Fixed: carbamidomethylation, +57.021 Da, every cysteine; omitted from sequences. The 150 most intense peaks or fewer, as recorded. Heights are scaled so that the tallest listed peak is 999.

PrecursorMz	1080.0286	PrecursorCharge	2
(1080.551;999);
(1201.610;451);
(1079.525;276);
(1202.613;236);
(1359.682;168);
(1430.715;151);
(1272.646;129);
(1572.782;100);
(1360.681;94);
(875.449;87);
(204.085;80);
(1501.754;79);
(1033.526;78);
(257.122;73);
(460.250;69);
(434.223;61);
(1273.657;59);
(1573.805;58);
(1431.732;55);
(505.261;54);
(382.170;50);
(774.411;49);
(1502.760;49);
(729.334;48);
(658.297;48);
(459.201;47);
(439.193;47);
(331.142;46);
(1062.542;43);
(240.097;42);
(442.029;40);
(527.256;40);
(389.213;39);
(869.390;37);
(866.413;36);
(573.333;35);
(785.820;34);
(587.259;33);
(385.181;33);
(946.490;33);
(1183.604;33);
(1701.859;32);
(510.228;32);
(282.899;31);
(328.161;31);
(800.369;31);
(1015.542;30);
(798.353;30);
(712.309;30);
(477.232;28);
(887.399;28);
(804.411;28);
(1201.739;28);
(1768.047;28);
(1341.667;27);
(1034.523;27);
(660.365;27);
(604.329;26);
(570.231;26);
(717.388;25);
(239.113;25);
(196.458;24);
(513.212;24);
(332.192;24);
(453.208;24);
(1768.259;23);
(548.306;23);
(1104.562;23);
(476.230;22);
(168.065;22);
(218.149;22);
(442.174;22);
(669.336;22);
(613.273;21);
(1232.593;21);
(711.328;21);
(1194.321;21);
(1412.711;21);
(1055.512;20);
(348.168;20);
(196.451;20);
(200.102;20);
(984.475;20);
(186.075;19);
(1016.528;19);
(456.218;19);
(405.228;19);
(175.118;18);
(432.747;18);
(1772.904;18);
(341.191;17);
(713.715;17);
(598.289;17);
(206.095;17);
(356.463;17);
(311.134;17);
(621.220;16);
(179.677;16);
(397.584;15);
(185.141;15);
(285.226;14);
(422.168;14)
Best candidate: MAQQQAAASAPASATGGSIAGNAK, confident
Chemical formula: C87H147N29O33S; Precursor mass error: -0.5 ppm; Intensity explained: 49%; Bonds covered: 20 of 23; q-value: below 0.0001; From protein: TBL1X/Y related 1 (tbl1xr1a, A0A671UYE8); Residues: 122-145
Assignments:
y_14+	1201.61
y_14+ isotope	1202.61
y_16+	1359.68
y_17+	1430.72
y_15+	1272.65
y_19+	1572.78
y_16+ isotope	1360.68
y_10+	875.45
y_18+	1501.75
y_12+	1033.53
QQ internal	257.12
y_5+	460.25
y_15+ isotope	1273.66
y_9+	774.41
y_18+ isotope	1502.76
b_7+	729.33
b_6+	658.30
b_4+	459.20
b_3+	331.14
y_4+	389.21
b_9-H2O+	869.39
y_6+	573.33
b_5+	587.26
QQQ internal	385.18
y_11+	946.49
y_14-H2O+	1183.60
AQQ internal	328.16
b_8+	800.37
b_7-NH3+	712.31
b_9+	887.40
y_16-H2O+	1341.67
y_12+ isotope	1034.52
y_7+	660.37
b_5-NH3+	570.23
y_8+	717.39
y_3+	332.19
y_13+	1104.56
y_2+	218.15
b_4-NH3+	442.17
b_7-H2O+	711.33
y_17-H2O+	1412.71
AQ internal	200.10
AQQQ internal	456.22

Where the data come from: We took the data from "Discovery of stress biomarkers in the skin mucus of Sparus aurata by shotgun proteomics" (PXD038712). The specimen is from Sparus aurata. Recorded for this sample: material: skin mucus; treatment: hypoxia. The protease used was trypsin. The peptides were measured on Q Exactive.